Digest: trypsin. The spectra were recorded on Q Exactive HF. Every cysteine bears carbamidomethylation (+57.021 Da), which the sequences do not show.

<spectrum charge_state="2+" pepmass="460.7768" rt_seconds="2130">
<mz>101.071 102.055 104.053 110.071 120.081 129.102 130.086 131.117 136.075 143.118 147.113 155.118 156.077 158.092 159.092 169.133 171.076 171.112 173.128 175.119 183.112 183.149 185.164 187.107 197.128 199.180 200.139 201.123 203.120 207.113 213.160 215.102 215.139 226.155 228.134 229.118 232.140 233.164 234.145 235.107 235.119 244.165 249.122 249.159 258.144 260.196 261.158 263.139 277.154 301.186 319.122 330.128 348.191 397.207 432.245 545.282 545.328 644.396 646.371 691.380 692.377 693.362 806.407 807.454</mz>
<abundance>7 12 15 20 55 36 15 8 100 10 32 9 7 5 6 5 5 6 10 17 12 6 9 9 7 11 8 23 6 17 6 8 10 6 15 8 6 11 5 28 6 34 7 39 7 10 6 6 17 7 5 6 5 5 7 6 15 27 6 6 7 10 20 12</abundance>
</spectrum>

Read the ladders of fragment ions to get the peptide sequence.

Precursor record: m/z 460.7768 | charge 2+ | neutral mass 919.539 Da.

y series, C-terminal residue first, counted from water plus a proton (19.018):
y1 147.113: +128.095 = K
y2 244.165: +97.052 = P
y4 432.245: +188.080 = a gap consistent with G + M, or S + T
y5 545.328: +113.083 = L/I
y6 644.396: +99.068 = V
y7 807.454: +163.058 = Y
Last y ion to whole peptide (MH+): 113.09 = L/I

From these steps alone: LYVL(188.080 Da)PK. L stands for leucine or isoleucine, which have the same mass.

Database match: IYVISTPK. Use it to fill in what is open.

Gap 188.080 -> ST (188.080)
The peptide's calculated mass is 919.538 Da.

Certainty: high
Ion assignments: imm(Y) 136.075 | a2 249.159 | y1-H2O 129.102 | y2 244.165 | y1 147.113 | y6 644.396 | b2 277.154 | y1-NH3 130.086 | y5 545.328 | y7 807.454 | y4 432.245 | y2-H2O 226.155